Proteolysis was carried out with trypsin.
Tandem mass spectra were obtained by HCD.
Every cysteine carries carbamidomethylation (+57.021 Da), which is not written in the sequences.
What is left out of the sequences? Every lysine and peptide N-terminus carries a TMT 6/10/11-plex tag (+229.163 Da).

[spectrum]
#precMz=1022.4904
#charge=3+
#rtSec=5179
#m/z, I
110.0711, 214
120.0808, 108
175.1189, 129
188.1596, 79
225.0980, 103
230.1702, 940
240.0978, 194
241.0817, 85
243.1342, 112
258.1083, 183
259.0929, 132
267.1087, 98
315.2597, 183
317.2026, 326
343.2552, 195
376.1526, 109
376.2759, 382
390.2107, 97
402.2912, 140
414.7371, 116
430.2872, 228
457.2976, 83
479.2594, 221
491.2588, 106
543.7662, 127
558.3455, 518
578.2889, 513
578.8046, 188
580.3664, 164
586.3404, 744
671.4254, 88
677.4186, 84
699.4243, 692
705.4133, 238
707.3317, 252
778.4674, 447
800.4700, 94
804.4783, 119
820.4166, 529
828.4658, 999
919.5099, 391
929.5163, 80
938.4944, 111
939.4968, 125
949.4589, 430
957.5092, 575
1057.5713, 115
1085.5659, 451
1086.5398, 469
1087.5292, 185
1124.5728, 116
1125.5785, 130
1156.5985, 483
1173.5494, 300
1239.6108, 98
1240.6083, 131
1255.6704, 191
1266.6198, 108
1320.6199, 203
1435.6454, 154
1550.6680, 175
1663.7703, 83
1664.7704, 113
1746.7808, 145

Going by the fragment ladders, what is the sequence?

Converting the precursor at m/z 1022.4904 (3+) to neutral mass gives 3064.449 Da.

Starting from water plus a proton (19.018), the y series reads from the C-terminus:
y1 175.1189: +156.1011 = R
y3 390.2107: +215.0918 = possibly N + T, or Q + S
y4 491.2588: +101.0481 = T
y5 578.2889: +87.0301 = S
y6 707.3317: +129.0428 = E
y7 820.4166: +113.0849 = L/I
y8 949.4589: +129.0423 = E
y10 1173.5494: +224.0905 = possibly H + S
y11 1320.6199: +147.0705 = F
y12 1435.6454: +115.0255 = D
y13 1550.6680: +115.0226 = D
y14 1663.7703: +113.1023 = L/I
Taking the last y ion from MH+ leaves 1401.69 = a gap, left open

Series: b; read from: N-terminus; start: a proton (1.007):
b1 343.2552: +342.2479 = L/I with the terminal +229.16
b(n) 457.2976: +114.0424 = tentatively N, or G + G
b(n) 586.3404: +129.0428 = E
b(n) 699.4243: +113.0839 = L/I
b(n) 828.4658: +129.0415 = E
b(n) 957.5092: +129.0434 = E
b(n) 1085.5659: +128.0567 = Q
b(n) 1156.5985: +71.0326 = A
b(n) 1255.6704: +99.0719 = V

Joining the ladders at b 1255.6704 and y 1663.7703: 147.02 = M(+15.99)

Putting the steps together: L<gap 114.0424>ELEEQAVM[Oxidation]LDDF<gap 224.0905>ELEST<gap 215.0918>R. This is not a full sequence. Mass does not tell L from I, so L stands for either.

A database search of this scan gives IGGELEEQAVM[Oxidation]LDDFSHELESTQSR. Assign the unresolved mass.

114.0424: GG, 114.043 by calculation
224.0905: SH, 224.091 by calculation
215.0918: QS, 215.091 by calculation
Whole peptide: calculated 3064.450 Da, measured 3064.449.

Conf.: confident, 99%
Annotation:
- imm. H, 110.0711
- imm. F, 120.0808
- y(1), 175.1189
- internal SH, 225.0980
- whole tag, 230.1702
- internal EQ-H2O, 240.0978
- internal EE-H2O, 241.0817
- internal EL, 243.1342
- internal EQ, 258.1083
- internal EE, 259.0929
- internal HE, 267.1087
- a(1), 315.2597
- b(1), 343.2552
- internal M[Oxidation]LD, 376.1526
- y(3), 390.2107
- b(3), 457.2976
- y(4), 491.2588
- y(9)^2, 543.7662
- a(4), 558.3455
- y(5), 578.2889
- b(4), 586.3404
- a(5), 671.4254
- b(5), 699.4243
- y(6), 707.3317
- a(6), 800.4700
- y(7), 820.4166
- b(6), 828.4658
- a(7), 929.5163
- b(7)-H2O, 939.4968
- y(8), 949.4589
- b(7), 957.5092
- a(8), 1057.5713
- b(8), 1085.5659
- b(9), 1156.5985
- y(10), 1173.5494
- b(10), 1255.6704
- y(11), 1320.6199
- y(12), 1435.6454
- y(13), 1550.6680
- y(14), 1663.7703
- y(14)+i, 1664.7704